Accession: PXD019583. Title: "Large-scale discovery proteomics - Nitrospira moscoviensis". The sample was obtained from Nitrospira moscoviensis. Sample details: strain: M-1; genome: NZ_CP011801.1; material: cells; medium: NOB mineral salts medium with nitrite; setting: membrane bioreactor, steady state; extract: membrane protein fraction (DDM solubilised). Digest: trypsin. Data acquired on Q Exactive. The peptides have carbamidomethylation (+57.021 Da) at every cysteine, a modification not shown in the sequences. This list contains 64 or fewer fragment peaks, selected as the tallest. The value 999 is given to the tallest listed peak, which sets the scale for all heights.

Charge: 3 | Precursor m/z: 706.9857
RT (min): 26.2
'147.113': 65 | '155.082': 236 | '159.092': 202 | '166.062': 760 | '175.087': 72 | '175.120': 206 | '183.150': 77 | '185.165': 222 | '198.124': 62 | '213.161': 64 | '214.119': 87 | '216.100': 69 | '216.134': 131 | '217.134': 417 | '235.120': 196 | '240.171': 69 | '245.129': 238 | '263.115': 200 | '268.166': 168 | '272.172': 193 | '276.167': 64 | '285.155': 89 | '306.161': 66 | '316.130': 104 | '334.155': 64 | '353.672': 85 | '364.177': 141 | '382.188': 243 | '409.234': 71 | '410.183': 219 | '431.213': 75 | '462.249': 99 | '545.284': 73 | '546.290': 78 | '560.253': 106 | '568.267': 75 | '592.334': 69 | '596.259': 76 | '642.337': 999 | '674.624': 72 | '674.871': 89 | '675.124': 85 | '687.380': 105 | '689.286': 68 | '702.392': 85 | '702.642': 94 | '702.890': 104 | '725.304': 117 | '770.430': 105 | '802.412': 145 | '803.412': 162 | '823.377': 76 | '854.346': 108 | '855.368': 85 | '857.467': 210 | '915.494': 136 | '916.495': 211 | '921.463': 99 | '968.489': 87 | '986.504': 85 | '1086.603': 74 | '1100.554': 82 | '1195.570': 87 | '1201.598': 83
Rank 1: (+27.99)-HPFWEETNESKPM(+15.99)WTR - 80%
Ion assignments: 159.092 imm. W, 166.062 b1, 175.120 y1, 235.120 a2, 263.115 b2, 276.167 y2, 353.672 y5++, 382.188 a3, 410.183 b3, 462.249 y3, 545.284 y4-CH4SO, 560.253 internal-PFWE, 568.267 a4, 596.259 b4, 642.337 y5-CH4SO, 725.304 b5, 770.430 y6-CH4SO, 854.346 b6, 857.467 y7-CH4SO, 921.463 y7, 986.504 y8-CH4SO, 1100.554 y9-CH4SO, 1201.598 y10-CH4SO